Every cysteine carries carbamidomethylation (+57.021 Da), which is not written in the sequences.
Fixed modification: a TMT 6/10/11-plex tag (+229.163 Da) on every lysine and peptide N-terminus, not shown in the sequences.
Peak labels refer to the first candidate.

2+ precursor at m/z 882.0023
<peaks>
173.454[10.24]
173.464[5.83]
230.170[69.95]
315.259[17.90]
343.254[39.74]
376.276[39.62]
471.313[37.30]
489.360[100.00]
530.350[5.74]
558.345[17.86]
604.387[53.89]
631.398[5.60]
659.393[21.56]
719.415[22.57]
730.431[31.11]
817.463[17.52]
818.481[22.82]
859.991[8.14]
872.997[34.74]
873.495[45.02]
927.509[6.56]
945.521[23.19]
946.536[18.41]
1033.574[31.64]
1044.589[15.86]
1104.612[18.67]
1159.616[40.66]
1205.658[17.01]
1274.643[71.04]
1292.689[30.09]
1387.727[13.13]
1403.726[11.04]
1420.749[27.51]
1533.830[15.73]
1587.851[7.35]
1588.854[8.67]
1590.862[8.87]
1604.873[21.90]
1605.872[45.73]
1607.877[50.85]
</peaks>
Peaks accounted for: y2 at 489.36; b10 at 1274.64; tag ion at 230.17; y3 at 604.39; parent-NH3++ at 873.50; b9 at 1159.62; b1 at 343.25; y1 at 376.28; b2 at 471.31; parent-H2O++ at 873.00; y7 at 1033.57; b5 at 730.43; y10 at 1292.69; y11 at 1420.75; b7 at 945.52; y5 at 818.48; y4 at 719.42; b4 at 659.39; y8 at 1104.61; y6 at 946.54; a1 at 315.26; b3 at 558.35; b6 at 817.46; y9 at 1205.66; b8 at 1044.59; b11 at 1387.73; y11-NH3 at 1403.73; b7-H2O at 927.51; a3 at 530.35; a4 at 631.40
Best candidate: LQSTASQVDDLK
Posterior probability: 0.99
Mods: only the fixed ones; Formula: C70[13C]8H133N17[15N]2O26; Calculated mass: 1761.9878 Da; Backbone bonds with an ion: 11 of 11; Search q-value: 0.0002; From protein: Dynein axonemal heavy chain 17 (DNAH17, Q9UFH2); Taxon: Homo sapiens; Order not shown by the fragments: none

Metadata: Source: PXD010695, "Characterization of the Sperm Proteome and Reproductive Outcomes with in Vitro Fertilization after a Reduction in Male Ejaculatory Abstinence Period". The specimen is from Homo sapiens. Conditions of this sample: material: sperm from semen; clinical group: normal. Protease used: trypsin. Fragmentation by HCD; spectra measured on Orbitrap Fusion.